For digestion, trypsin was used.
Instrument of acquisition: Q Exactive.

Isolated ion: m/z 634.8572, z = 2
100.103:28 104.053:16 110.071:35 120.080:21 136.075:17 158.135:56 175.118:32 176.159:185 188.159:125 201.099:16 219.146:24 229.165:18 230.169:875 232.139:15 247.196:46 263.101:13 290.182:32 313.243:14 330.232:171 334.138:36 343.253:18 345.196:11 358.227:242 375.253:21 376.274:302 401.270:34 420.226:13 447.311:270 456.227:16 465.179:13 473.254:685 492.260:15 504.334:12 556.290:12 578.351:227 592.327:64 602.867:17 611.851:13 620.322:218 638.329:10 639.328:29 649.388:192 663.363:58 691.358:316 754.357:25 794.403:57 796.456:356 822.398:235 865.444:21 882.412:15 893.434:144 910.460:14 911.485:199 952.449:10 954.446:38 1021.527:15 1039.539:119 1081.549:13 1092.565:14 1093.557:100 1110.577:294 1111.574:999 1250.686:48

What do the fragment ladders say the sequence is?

In neutral form, the 2+ precursor at m/z 634.8572 has a mass of 1267.700 Da.

y series, C-terminal end first, starting from the mass of water plus a proton (19.018):
y1 376.274: +357.256 = K(+229.16)
y2 447.311: +71.037 = A
y3 578.351: +131.040 = M
y4 649.388: +71.037 = A
y5 796.456: +147.068 = F
y6 911.485: +115.029 = D
Last y ion to whole peptide (MH+): 357.22 = Q with the terminal +229.16

In the b series, reading runs from the N-terminus and begins at a proton (1.007):
b1 358.227: +357.220 = Q with the terminal +229.16
b2 473.254: +115.027 = D
b3 620.322: +147.068 = F
b4 691.358: +71.036 = A
b5 822.398: +131.040 = M
b6 893.434: +71.036 = A
The gap from the last b ion to the whole peptide (MH+, less water) is 357.26, which corresponds to K(+229.16)

Matched peptide: [TMT6plex]-QDFAMAK[TMT6plex]. Calculated mass: 1267.700 Da.

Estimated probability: 0.99
Ions assigned:
  104.053 Imm-M
  120.080 Imm-F
  230.169 cleaved tag
  263.101 internal DF
  330.232 a1
  334.138 internal DFA
  358.227 b1
  376.274 y1
  447.311 y2
  456.227 b2-NH3
  465.179 internal DFAM
  473.254 b2
  578.351 y3
  592.327 a3
  620.322 b3
  649.388 y4
  663.363 a4
  691.358 b4
  794.403 a5
  796.456 y5
  822.398 b5
  865.444 a6
  893.434 b6
  911.485 y6